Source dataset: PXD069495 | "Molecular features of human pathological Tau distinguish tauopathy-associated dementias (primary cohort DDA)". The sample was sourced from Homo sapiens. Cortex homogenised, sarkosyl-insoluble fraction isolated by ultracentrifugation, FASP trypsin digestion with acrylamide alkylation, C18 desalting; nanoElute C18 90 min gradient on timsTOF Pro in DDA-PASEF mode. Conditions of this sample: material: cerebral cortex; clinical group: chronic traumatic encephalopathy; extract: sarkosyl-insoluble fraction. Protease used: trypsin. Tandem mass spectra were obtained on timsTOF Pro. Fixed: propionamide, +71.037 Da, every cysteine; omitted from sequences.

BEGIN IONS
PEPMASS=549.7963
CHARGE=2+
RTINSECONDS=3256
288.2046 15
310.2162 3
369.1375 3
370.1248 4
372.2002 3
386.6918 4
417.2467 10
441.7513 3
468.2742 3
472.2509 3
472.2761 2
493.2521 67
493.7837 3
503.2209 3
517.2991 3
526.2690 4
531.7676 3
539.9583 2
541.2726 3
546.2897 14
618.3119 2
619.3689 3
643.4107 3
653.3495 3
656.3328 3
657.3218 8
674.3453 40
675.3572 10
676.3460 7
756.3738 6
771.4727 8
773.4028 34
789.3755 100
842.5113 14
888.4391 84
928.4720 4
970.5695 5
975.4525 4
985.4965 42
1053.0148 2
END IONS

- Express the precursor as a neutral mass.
  Mass (neutral) 1097.578 Da, computed as (m/z − 1.00728) × 2.

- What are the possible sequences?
  IPVDQEELR
ID confidence: 0.99

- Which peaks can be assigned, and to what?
  y2 288.2046, b3 310.2162, y3 417.2467, y8++ 493.2521, y4 546.2897, y5-H2O 656.3328, y5-NH3 657.3218, y5 674.3453, y6 789.3755, y7 888.4391, y8 985.4965